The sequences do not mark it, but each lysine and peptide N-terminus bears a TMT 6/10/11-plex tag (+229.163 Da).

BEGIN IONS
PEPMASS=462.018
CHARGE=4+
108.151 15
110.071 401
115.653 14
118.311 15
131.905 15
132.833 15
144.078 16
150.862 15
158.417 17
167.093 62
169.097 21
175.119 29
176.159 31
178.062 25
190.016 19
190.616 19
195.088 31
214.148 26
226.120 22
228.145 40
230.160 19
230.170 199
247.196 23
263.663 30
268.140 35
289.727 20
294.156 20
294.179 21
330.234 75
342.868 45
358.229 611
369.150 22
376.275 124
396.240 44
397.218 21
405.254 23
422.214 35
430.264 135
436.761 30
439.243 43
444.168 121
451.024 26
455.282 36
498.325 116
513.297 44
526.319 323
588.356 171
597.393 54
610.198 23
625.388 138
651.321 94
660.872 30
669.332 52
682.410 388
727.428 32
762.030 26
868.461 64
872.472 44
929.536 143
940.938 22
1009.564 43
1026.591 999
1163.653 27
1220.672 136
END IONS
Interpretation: QPAVGHPGQRPDK
P(correct): 99%
Elemental formula: C75[13C]8H135N23[15N]2O22
Intensity explained: 78%
Bonds covered: 10 of 12
Order not shown by the fragments: Q9-R10, P11-D12
Fragment assignments:
110.07  immonium H
167.09  int GH-CO
169.10  int PA
195.09  int GH
230.17  whole tag
294.16  int VGH
330.23  a1
342.87  y7(3+)
358.23  b1
376.28  y1
436.76  y5(2+)
439.24  int PGQR
455.28  b2
498.33  a3
526.32  b3
588.36  y3
597.39  a4
625.39  b4
651.32  int PGQRPD
682.41  b5
727.43  y4-NH3
929.54  y6
1009.56  y7-NH3
1026.59  y7
1163.65  y8
1220.67  y9

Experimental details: Source species: Canis lupus familiaris. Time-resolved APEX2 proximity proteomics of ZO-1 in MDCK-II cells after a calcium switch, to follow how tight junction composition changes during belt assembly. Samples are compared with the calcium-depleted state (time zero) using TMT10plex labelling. Recorded for this sample: strain: MDCK-II. The sample was digested using trypsin. Analysis was carried out on Orbitrap Fusion Lumos.